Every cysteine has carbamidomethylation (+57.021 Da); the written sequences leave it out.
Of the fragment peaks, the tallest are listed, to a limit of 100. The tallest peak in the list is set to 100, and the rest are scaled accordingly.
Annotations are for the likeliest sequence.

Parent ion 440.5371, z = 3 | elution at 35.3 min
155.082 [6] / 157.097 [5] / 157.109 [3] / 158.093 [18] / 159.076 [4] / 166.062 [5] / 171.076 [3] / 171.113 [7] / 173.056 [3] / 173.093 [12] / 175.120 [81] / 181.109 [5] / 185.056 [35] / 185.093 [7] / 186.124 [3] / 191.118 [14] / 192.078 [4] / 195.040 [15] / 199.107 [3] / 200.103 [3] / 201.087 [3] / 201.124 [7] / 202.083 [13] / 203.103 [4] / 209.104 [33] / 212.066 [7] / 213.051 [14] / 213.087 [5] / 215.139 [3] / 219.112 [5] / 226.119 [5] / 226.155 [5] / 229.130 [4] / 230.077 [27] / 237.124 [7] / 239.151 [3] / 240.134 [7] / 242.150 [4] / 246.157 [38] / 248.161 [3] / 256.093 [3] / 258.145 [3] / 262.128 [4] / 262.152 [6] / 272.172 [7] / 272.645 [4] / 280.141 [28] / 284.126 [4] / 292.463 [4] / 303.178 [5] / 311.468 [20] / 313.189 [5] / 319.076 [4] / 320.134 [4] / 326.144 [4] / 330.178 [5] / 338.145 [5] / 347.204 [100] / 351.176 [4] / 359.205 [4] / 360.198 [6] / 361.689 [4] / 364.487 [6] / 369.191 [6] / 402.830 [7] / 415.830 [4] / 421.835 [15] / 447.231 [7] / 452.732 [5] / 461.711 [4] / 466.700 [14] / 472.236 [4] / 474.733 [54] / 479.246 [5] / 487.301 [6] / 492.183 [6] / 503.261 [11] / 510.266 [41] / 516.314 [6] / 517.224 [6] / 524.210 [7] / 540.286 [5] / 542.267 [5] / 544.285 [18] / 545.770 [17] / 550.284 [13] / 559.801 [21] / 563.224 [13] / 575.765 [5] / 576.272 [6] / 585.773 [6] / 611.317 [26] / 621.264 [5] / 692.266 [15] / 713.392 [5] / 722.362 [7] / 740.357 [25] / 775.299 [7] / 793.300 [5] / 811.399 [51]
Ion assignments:
347.204: y3
175.120: y1
474.733: y8^2
811.399: y7
510.266: y4
246.157: y2
209.104: internal AH
280.141: internal AAH
230.077: b2
611.317: y5
740.357: y6
158.093: y1-NH3
545.770: y10^2
692.266: b7-NH3
213.051: b2-NH3
202.083: a2
563.224: b6-NH3
173.093: internal TA
212.066: b2-H2O
492.183: b5-NH3
155.082: internal TA-H2O
330.178: y3-NH3
181.109: internal AH-CO
338.145: internal HAE
351.176: internal AAHA
229.130: y2-NH3
320.134: internal HAE-H2O
201.087: internal AE
157.109: y1-H2O
Sequence: DNAAHAETYTAR
P(correct): 99%
Modifications: none; Theoretical neutral mass: 1318.5902 Da; Precursor mass error: -0.5 ppm; Explained intensity: 58%; Cleavages seen: 9 of 11; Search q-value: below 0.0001; Taxon: Ruegeria pomeroyi; Precursor neutral mass: 1318.589 Da; Order not fixed by the main ion series: D1-N2

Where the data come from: Organisms in this study: Alteromonas macleodii and Ruegeria pomeroyi DSS-3. Sample details: strain: DSS-3; material: cells; medium: acetate. Digest: trypsin. MS used: Orbitrap Fusion.